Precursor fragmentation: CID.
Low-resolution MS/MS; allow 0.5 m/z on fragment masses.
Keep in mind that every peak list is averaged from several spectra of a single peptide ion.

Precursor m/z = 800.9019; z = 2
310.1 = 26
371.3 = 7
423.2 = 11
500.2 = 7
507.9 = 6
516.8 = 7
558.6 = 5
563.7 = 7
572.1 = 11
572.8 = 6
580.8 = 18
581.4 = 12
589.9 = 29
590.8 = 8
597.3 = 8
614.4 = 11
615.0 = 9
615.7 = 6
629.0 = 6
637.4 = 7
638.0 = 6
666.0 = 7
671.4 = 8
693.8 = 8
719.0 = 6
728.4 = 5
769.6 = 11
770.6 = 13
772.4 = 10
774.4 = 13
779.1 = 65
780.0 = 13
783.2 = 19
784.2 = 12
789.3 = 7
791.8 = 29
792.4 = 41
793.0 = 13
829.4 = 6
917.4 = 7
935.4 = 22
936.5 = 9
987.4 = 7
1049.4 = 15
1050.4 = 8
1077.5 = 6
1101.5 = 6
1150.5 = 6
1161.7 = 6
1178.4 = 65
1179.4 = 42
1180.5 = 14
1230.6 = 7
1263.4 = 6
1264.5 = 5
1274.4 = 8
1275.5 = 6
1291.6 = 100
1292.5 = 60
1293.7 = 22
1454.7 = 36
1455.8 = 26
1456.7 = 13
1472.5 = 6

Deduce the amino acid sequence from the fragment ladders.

The precursor ion at m/z 800.9019 carries charge 2+, so its neutral mass is 1599.789 Da.

In the y series, reading runs from the C-terminus and begins at water plus a proton (19.018):
y2 310.1: +291.1 = possibly K/Q + Y
y3 423.2: +113.1 = L/I
y? 829.4: +406.2 = residues not identified by this step
y? 987.4: +158.0 = possibly A + S, or G + T
y? 1101.5: +114.1 = N
y? 1230.6: +129.1 = E
End of the y ladder to MH+: 370.2 = residues not identified by this step

From a start of one proton (1.007), the b ions read from the N-terminal end:
b? 371.3: +370.3 = residues not identified by this step
b? 500.2: +128.9 = E
b? 614.4: +114.2 = N
b? 671.4: +57.0 = G
b? 772.4: +101.0 = T
b? 935.4: +163.0 = Y
b? 1049.4: +114.0 = N
b? 1178.4: +129.0 = E
b? 1291.6: +113.2 = L/I
b? 1454.7: +163.1 = Y
Gap between the last b ion and the whole peptide (MH+, less water): 128.1 = K/Q

Putting the steps together: <370.3>ENGTYNELY(K/Q). This is not a full sequence. Mass does not tell L from I, so L stands for either.

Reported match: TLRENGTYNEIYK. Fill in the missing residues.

The gap of 370.3 is TLR, calculated 370.233.
The whole peptide comes to 1599.789 Da, against 1599.789 measured.

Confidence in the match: 0.99
Assignments:
310.1: y2
423.2: y3
829.4: y6
987.4: y8
1101.5: y9
1230.6: y10
615.7: y10^2
693.8: y11^2
371.3: b3
500.2: b4
614.4: b5
671.4: b6
772.4: b7
935.4: b8
1049.4: b9
1178.4: b10
589.9: b10^2
1291.6: b11
1454.7: b12
597.3: b5-NH3
917.4: b8-H2O
1150.5: a10
791.8: p-H2O^2
936.5: b8 isotope
1050.4: b9 isotope
1179.4: b10 isotope
1292.5: b11 isotope
1455.8: b12 isotope